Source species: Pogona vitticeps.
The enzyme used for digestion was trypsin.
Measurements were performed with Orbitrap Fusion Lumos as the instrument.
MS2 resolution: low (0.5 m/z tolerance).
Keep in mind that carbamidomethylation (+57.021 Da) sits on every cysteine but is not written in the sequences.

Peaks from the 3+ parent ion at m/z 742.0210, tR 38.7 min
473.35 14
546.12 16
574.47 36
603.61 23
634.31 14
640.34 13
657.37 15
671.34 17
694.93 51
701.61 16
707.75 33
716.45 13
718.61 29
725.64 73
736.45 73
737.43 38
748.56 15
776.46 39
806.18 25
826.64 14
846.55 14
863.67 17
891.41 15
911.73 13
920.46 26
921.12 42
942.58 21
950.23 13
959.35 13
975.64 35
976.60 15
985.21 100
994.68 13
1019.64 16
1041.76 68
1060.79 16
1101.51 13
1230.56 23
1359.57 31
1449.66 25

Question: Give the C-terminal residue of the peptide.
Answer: Residue: arginine (R).

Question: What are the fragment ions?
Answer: 473.35 y4+, 574.47 y5+ +T, 994.68 y8+ +EKY, 748.56 y12++, 806.18 y13++ +D, 863.67 y14++ +D, 920.46 y15++ +N, 985.21 y16++ +E, 657.37 y16+++, 1041.76 y17++ +L, 694.93 y17+++, 718.61 y18+++ +A, 1101.51 b10+, 1230.56 b11+ +E, 1359.57 b12+ +E, 671.34 b12-H2O++, 911.73 y15-H2O++ or b16++, 736.45 precursor-H2O+++

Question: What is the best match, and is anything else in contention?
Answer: AALENDDRSEEEKYTAVQR
Conf.: 0.99

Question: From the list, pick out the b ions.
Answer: b10, b11 and b12.

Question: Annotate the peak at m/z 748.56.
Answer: m/z: 748.56 | Ion: y12++ | Description: the last 12 residues (RSEEEKYTAVQR), charge 2+

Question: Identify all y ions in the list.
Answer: y4, y5, y8, y12, y13, y14, y15, y16, y17 and y18.

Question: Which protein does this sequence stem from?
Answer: Ataxin-2 isoform X1 (ATXN2, A0ABM5F221), residues 335 to 353.